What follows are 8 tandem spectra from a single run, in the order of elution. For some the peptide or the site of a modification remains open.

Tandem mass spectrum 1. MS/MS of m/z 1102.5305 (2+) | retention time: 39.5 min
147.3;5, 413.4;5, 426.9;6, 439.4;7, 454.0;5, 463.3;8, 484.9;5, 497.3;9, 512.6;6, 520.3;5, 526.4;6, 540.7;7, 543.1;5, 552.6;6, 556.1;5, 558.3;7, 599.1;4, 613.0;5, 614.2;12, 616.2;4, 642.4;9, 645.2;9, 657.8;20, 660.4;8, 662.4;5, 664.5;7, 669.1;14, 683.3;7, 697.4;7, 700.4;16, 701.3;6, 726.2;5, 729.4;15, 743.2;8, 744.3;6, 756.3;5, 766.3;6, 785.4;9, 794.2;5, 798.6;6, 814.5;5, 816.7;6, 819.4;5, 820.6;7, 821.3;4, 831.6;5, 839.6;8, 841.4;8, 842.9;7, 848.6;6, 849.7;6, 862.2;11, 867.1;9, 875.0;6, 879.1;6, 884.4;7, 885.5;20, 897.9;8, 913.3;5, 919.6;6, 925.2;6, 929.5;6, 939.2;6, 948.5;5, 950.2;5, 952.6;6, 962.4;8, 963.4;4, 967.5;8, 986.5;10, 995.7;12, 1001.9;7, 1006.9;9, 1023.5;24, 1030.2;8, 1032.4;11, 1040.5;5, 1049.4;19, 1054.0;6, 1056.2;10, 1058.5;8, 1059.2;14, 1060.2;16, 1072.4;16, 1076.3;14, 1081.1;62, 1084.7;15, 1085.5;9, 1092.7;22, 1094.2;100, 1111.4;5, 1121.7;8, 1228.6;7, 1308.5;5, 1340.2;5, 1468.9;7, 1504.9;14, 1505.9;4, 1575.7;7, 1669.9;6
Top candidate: (carb)-DRNEAAPSTGSVGAGGLTGSGATK (35%)
Peak identities: 147.3 = y1; 463.3 = y5; 520.3 = y6; 558.3 = b4; 683.3 = b6-NH3; 700.4 = b6; 701.3 = b6 M+1; 848.6 = y10; 884.4 = b8; 919.6 = y11; 967.5 = b9-H2O; 1023.5 = y23++; 1058.5 = y13-NH3; 1111.4 = b11-H2O; 1228.6 = b12; 1504.9 = y18; 1505.9 = y18 M+1; 1575.7 = y19

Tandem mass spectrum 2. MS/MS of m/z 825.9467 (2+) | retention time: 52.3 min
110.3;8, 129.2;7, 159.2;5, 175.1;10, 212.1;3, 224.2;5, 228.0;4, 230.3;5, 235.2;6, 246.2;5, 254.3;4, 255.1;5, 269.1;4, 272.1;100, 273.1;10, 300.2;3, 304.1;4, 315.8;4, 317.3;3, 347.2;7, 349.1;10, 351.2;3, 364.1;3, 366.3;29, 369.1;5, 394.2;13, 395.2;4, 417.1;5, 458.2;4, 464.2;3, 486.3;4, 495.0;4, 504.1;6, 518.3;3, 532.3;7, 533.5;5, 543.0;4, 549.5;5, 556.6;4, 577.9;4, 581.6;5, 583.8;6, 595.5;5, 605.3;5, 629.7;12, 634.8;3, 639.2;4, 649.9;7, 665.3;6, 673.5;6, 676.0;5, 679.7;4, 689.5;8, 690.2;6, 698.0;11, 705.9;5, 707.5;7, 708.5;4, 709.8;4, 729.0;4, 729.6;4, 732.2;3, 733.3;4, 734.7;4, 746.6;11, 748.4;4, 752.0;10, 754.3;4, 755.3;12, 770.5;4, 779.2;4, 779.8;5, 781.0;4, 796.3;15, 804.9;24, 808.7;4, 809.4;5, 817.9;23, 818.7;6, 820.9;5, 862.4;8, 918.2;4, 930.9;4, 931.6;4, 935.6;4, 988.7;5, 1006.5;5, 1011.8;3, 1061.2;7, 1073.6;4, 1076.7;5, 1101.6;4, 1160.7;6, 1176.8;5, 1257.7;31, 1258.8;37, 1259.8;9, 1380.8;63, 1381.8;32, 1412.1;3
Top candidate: (carb)-VNHPSEVVTIGQTVK (85%)
Chemical formula: C71H119N21O24
Monoisotopic mass: 1649.8737 Da
Intensity explained: 26%
Backbone bonds with an ion: 11 of 14
Taxon: Methylorubrum extorquens
Peak identities: 110.3 = imm. H; 129.2 = y1-H2O; 246.2 = y2; 347.2 = y3; 366.3 = a3; 394.2 = b3; 395.2 = b3 M+1; 532.3 = y5; 629.7 = y12++; 689.5 = b6-H2O; 698.0 = y13++; 707.5 = b6; 708.5 = b6 M+1; 746.6 = y7; 755.3 = y14++; 817.9 = precursor-NH3++; 1006.5 = b9; 1073.6 = y10; 1101.6 = b10-H2O; 1160.7 = y11; 1257.7 = y12

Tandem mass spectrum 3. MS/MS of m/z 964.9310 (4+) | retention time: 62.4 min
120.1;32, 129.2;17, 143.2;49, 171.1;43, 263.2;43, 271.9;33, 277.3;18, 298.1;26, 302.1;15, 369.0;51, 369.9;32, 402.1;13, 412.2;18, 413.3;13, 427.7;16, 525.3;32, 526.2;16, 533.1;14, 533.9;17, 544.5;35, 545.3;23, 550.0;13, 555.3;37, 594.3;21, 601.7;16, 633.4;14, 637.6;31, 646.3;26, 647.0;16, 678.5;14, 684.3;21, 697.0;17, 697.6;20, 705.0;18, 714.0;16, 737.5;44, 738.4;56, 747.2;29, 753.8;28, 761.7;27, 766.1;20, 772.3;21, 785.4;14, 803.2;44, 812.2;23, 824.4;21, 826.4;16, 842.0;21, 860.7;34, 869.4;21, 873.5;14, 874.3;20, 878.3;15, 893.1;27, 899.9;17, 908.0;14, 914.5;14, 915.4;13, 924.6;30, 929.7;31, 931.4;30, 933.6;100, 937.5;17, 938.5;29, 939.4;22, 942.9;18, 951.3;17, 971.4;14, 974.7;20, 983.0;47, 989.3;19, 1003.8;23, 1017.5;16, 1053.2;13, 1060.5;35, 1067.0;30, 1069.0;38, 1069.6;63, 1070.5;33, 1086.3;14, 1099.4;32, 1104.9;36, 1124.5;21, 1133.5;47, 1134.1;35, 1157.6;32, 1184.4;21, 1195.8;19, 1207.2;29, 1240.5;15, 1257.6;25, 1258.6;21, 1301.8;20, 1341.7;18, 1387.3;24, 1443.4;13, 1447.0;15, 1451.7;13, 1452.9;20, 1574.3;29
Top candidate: GLTGTDPEAIEGDSTFEGDVENETTPEGGVDPN(deam)HRGR (95%)
Chemical formula: C158H242N46O67
Monoisotopic mass: 3855.6943 Da
Intensity explained: 30%
Backbone bonds with an ion: 16 of 36
Taxon: Methylorubrum extorquens
Peak identities: 120.1 = imm. F; 143.2 = a2; 171.1 = b2; 263.2 = y4++; 271.9 = b3; 412.2 = b5-H2O; 525.3 = y4; 646.3 = y12++; 697.0 = y13++; 737.5 = y6; 824.4 = b9-H2O; 933.6 = y17++; 937.5 = b10-H2O; 951.3 = y8; 983.0 = y18++; 1069.0 = y20++; 1104.9 = y31+++; 1133.5 = y21++; 1207.2 = y22++; 1257.6 = y23++; 1387.3 = y26++; 1451.7 = y27++

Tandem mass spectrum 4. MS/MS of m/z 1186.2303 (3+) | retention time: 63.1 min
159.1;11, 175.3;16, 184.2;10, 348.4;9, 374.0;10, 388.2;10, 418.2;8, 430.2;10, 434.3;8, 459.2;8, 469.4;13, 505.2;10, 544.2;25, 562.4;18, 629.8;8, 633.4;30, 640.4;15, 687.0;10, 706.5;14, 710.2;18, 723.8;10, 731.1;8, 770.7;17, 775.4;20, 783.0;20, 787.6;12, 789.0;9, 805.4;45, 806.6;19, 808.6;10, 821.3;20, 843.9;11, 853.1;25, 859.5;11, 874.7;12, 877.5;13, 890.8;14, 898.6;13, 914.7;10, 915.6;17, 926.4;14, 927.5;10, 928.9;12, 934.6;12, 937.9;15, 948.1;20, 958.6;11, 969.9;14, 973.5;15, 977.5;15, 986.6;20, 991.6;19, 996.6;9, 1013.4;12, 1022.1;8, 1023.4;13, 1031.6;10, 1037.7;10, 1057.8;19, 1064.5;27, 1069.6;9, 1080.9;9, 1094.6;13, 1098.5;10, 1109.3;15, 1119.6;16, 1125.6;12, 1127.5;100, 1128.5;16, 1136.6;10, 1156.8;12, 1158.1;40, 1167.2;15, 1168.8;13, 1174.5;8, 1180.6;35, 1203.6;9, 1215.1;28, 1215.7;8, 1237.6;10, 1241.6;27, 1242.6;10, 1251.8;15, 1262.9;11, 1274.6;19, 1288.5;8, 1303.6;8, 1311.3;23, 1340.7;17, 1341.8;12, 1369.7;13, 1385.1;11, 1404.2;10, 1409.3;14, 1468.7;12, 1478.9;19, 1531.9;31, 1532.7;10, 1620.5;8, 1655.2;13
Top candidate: SLVEDFEDRPDVEPSGEDKAVNPNETPTLAER with an M+1 precursor (85%)
Chemical formula: C150H235N41O59
Monoisotopic mass: 3554.6649 Da
Intensity explained: 25%
Backbone bonds with an ion: 9 of 31
Peak identities: 544.2 = b5; 706.5 = y13++; 1013.4 = y9-NH3 or y19++; 1127.5 = y10; 1128.5 = y10 M+1; 1158.1 = b21++; 1215.1 = b22++; 1241.6 = y11; 1242.6 = y11 M+1; 1303.6 = b11; 1311.3 = y24++; 1340.7 = y12; 1341.8 = y12 M+1; 1385.1 = b25++; 1531.9 = b13; 1532.7 = b13 M+1

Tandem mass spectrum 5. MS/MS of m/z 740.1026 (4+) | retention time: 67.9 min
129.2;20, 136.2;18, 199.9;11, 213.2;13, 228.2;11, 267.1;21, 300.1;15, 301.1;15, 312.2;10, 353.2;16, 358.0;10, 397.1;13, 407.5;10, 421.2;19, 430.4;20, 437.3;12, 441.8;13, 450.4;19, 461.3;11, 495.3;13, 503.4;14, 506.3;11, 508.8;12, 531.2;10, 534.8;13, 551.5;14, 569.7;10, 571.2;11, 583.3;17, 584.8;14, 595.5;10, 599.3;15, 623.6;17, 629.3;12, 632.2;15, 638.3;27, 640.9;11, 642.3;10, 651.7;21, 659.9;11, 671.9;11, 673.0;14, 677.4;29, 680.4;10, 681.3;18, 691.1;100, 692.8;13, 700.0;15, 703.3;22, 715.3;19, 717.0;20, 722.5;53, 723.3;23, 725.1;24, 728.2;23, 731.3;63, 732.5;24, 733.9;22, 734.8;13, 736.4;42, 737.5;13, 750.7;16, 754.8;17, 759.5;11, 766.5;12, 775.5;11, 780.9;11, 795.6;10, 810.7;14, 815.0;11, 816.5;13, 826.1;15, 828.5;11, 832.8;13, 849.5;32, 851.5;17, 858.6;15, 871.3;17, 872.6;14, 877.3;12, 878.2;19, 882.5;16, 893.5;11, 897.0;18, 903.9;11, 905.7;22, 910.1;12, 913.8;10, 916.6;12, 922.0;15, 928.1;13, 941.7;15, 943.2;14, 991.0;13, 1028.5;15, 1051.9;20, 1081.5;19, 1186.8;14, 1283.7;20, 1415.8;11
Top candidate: (carb)-QQLADELHYTGDKNDSASMNIWLHK (90%)
Chemical formula: C127H193N37O43S
Monoisotopic mass: 2956.3774 Da
Intensity explained: 12%
Backbone bonds with an ion: 8 of 24
Peak identities: 136.2 = imm. Y; 267.1 = y2-NH3; 300.1 = b2; 397.1 = y3; 583.3 = y4; 599.3 = b5; 728.2 = b6; 849.5 = y22+++ or y15-H2O++; 858.6 = y15++; 1028.5 = y8; 1081.5 = y9-H2O; 1415.8 = y12

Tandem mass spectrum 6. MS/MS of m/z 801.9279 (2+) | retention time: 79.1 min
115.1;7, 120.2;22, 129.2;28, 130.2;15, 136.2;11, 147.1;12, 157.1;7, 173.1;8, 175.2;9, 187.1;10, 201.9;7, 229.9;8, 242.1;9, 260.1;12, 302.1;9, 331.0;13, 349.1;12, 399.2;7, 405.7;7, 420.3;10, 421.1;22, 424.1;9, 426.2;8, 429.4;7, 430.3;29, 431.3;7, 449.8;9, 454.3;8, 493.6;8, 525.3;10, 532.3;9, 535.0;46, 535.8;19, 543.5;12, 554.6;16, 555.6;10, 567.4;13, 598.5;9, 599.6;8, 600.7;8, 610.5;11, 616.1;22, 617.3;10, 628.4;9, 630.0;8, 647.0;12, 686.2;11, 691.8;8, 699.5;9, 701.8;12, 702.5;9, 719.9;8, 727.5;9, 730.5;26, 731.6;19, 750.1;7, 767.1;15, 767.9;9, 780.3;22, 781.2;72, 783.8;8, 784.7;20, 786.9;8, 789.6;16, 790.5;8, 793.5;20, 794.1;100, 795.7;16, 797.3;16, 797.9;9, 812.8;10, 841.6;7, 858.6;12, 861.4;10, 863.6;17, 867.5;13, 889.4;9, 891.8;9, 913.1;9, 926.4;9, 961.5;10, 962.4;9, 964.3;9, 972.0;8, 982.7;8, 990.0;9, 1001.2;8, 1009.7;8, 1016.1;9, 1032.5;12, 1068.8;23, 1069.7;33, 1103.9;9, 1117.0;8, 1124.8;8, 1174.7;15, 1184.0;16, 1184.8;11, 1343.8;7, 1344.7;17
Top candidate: (carb)-ASFADPLKGGADGLLK (85%)
Chemical formula: C71H115N19O23
Monoisotopic mass: 1601.8413 Da
Intensity explained: 21%
Backbone bonds with an ion: 10 of 15
Peak identities: 115.1 = b1; 120.2 = imm. F; 129.2 = y1-H2O; 147.1 = y1; 201.9 = b2; 242.1 = y2-H2O; 260.1 = y2; 331.0 = b3-H2O; 349.1 = b3; 420.3 = b4; 430.3 = y4; 431.3 = y4 M+1; 535.0 = y11++ or b5; 730.5 = y8; 841.6 = y9-NH3; 858.6 = y9; 1068.8 = y11; 1343.8 = b14

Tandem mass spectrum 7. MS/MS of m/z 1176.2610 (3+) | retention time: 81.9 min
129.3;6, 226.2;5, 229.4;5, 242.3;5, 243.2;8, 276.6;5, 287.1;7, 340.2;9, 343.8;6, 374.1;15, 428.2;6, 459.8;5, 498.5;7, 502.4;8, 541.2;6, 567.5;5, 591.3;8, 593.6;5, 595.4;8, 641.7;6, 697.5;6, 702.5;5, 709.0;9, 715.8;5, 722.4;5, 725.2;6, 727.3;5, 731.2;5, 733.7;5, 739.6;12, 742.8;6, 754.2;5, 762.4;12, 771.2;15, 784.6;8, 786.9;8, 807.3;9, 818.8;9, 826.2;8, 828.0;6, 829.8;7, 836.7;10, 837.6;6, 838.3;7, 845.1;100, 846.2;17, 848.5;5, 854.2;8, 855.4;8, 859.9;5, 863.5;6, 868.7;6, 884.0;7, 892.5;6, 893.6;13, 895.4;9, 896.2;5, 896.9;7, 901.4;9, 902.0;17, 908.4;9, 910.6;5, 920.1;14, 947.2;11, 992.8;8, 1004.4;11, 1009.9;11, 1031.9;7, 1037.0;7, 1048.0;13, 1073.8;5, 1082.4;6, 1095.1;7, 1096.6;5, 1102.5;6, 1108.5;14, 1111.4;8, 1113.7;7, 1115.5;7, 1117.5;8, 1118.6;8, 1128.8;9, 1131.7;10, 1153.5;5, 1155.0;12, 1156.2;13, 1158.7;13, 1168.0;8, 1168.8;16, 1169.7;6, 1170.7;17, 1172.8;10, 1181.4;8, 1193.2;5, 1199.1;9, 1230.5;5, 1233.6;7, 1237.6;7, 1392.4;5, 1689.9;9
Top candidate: unidentified

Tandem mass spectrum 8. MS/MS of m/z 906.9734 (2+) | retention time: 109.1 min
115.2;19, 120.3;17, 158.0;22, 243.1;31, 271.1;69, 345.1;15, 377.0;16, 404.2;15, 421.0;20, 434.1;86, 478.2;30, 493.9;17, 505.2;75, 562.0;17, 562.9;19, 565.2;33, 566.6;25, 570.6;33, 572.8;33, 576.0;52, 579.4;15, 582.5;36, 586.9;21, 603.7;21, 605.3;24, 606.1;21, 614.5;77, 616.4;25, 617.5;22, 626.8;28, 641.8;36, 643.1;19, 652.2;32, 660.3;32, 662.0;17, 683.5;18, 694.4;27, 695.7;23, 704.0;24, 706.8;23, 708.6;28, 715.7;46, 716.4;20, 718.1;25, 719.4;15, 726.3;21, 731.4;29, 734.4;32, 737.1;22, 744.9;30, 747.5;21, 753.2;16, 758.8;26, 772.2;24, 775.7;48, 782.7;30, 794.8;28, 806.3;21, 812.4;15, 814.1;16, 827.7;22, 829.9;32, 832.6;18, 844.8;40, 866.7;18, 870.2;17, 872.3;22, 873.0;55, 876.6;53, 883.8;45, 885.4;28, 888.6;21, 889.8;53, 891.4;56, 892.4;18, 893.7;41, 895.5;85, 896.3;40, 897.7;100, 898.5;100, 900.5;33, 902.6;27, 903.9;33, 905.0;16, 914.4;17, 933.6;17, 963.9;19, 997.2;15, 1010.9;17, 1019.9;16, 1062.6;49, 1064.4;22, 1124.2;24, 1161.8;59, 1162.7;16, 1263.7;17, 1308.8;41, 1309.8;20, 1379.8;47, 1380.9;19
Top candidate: (carb)-NLYAFVETLIDKESK (90%)
Chemical formula: C82H129N19O27
Monoisotopic mass: 1811.9305 Da
Intensity explained: 26%
Backbone bonds with an ion: 9 of 14
Taxon: Methylorubrum extorquens
Peak identities: 120.3 = imm. F; 158.0 = b1; 243.1 = a2; 271.1 = b2; 345.1 = y3-H2O; 434.1 = b3; 505.2 = b4; 652.2 = b5; 719.4 = y6; 734.4 = b6-NH3; 772.2 = y13++; 832.6 = y7; 897.7 = precursor-H2O++; 933.6 = y8; 1062.6 = y9; 1161.8 = y10; 1162.7 = y10 M+1; 1308.8 = y11; 1309.8 = y11 M+1; 1379.8 = y12; 1380.9 = y12 M+1

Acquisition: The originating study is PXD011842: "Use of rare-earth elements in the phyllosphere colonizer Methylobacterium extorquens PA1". Species of origin: Methylorubrum extorquens PA1. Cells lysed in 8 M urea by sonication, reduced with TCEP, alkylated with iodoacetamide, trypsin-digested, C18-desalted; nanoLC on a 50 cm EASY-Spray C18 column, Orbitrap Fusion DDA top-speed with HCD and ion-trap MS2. Recorded for this sample: strain: PA1; material: bacterial cells; setting: in planta (Arabidopsis thaliana phyllosphere). Proteins were proteolysed with trypsin. Instrument = Orbitrap Fusion; fragmentation = HCD. Fragments were measured at unit resolution, so match them within 0.5 m/z.